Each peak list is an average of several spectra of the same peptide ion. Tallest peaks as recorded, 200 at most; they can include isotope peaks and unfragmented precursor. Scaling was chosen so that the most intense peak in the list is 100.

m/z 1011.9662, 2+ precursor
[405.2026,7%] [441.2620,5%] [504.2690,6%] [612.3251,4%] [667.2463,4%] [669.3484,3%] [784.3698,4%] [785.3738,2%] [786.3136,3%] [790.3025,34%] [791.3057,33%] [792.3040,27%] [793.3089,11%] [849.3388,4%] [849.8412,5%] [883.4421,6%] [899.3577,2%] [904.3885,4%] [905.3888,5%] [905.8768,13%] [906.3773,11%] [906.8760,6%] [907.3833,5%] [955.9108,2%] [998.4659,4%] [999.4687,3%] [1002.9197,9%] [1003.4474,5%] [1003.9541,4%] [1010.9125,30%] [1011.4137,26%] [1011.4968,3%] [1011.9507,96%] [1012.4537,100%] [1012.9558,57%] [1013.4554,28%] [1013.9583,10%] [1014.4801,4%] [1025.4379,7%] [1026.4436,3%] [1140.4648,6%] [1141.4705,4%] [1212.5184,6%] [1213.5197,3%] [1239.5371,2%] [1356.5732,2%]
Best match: LVLDGGGGDVDGGEDYVETR
Estimated confidence: firm
Runners-up: none close
Mods: none; Calculated mass: 2021.9178 Da; Order not fixed by the main ion series: L1-V2, G12-D15, E18-R20
Interpreted peaks: 1012.45 (parent 2+ isotope), 1011.95 (parent 2+), 1012.96 (parent 2+ 2nd isotope), 1013.46 (parent 2+ 3rd isotope), 905.88 (y18 2+), 906.38 (y18 2+ isotope), 1025.44 (y9), 405.20 (y3), 1140.46 (y10), 906.88 (y18 2+ 2nd isotope), 883.44 (b10), 504.27 (y4), 1003.45 (parent-NH3 2+), 441.26 (b4), 907.38 (y18 2+ 3rd isotope), 849.84 (y17 2+ isotope), 998.47 (b11), 849.34 (y17 2+), 612.33 (b7), 1003.95 (parent-NH3 2+ isotope), 1141.47 (y10 isotope), 784.37 (b9), 669.35 (b8), 1026.44 (y9 isotope), 999.47 (b11 isotope), 1239.54 (y11), 785.37 (b9 isotope), 1356.57 (b15)

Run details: organism=Zea mays. Fragmentation | CID.